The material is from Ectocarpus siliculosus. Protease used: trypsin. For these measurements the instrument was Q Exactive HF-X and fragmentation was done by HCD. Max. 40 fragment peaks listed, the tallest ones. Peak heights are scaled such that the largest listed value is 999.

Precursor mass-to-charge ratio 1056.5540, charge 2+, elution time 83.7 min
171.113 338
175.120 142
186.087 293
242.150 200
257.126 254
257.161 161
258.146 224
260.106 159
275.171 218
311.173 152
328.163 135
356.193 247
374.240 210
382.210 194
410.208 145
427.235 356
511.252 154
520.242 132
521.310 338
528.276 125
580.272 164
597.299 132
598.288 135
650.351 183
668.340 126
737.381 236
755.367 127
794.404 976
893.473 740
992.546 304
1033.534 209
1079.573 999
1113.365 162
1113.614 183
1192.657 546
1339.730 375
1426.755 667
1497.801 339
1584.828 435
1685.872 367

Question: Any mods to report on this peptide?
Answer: None to report.

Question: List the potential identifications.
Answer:
  AVANATSASFISVVGSEFVQK - very high, 99%

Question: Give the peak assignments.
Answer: 1079.57 y10; 794.40 y7; 893.47 y8; 1426.76 y13; 1192.66 y11; 1584.83 y15; 1339.73 y12; 1685.87 y16; 427.24 b5; 1497.80 y14; 521.31 y4; 171.11 b2; 992.55 y9; 186.09 internal-AN; 257.13 internal-ANA; 356.19 b4; 737.38 y6; 258.15 y2-NH3; 275.17 y2; 374.24 y3; 1033.53 b11; 242.15 b3; 650.35 y5; 257.16 y2-H2O; 511.25 b6-NH3; 410.21 b5-NH3; 598.29 b7-NH3; 597.30 b7-H2O; 755.37 b9-H2O; 668.34 b8-H2O; 528.28 b6

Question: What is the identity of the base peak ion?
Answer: m/z: 1079.573 | Ion: y10 | Description: the last 10 residues (SVVGSEFVQK), charge 1+

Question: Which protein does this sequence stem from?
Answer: AAA+ ATPase domain-containing protein (Esi_0079_0040, D7G6R8), residues 214 to 234.

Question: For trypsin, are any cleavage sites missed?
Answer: Zero.

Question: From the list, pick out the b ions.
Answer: b2, b3, b4, b5, b6 and b11.